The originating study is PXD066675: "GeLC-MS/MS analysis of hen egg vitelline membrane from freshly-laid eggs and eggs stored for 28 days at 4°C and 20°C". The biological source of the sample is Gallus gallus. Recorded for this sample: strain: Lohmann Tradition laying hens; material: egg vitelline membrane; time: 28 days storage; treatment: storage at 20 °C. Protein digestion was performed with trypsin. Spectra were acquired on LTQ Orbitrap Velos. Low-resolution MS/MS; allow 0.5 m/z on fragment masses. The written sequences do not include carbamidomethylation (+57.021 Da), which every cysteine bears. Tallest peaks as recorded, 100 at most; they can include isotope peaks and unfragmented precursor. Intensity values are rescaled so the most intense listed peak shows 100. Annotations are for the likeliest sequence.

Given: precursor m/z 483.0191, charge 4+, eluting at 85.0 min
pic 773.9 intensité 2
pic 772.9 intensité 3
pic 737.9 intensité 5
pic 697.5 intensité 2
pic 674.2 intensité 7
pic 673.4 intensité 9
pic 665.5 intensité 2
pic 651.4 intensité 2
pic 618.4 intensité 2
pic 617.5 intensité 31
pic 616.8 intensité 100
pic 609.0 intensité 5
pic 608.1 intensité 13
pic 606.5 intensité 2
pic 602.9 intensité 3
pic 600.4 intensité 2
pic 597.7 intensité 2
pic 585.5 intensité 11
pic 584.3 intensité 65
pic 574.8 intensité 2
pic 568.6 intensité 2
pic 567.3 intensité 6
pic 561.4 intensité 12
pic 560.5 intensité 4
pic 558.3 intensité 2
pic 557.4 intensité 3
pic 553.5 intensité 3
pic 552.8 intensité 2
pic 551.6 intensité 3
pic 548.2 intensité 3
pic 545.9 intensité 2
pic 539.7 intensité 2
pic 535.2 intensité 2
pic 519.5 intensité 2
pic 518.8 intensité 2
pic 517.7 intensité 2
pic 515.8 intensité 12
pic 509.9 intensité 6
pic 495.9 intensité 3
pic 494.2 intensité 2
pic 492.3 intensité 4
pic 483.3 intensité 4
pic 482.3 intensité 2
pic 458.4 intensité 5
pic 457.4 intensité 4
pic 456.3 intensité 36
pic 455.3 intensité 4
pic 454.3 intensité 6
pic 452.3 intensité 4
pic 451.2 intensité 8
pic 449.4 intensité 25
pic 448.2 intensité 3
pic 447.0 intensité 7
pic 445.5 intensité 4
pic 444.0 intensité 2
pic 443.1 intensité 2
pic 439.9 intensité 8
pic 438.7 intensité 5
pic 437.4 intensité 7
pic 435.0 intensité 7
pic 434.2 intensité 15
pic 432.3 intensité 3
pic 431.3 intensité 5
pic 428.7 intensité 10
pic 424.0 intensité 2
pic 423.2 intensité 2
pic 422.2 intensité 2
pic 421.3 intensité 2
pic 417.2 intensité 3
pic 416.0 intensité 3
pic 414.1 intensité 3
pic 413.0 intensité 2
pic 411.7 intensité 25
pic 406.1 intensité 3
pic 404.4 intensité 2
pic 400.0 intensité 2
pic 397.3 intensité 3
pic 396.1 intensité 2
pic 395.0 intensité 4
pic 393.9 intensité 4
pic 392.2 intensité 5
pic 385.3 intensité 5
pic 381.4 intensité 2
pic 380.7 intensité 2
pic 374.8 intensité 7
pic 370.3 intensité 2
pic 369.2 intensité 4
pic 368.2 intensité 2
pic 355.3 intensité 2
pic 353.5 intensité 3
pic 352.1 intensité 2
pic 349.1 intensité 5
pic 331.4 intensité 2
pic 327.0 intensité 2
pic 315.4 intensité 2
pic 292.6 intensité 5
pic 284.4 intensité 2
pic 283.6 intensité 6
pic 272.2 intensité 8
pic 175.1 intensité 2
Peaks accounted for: y2 = 272.2 | y3 = 385.3 | y4 = 456.3 | y5 = 584.3 | y6 = 697.5 | b10^2 = 616.8 | b11^2 = 673.4 | b10-18^2 = 608.1 | y4 iso1 = 457.4 | y5 iso1 = 585.5
Likeliest peptide: LYRLDLSENQIQAIPR (confident, 99%)
Molecular formula: C85H141N25O26
Precursor mass error: -0.3 ppm
Share of listed intensity explained: 38%
Backbone bonds with an ion: 5 of 15
From protein: Slit homolog 2 protein (SLIT2, A0A8V0Y6V4)
Location: 128-143
Species: Gallus gallus
Residues whose order the peaks leave open: L1-Q10, P15-R16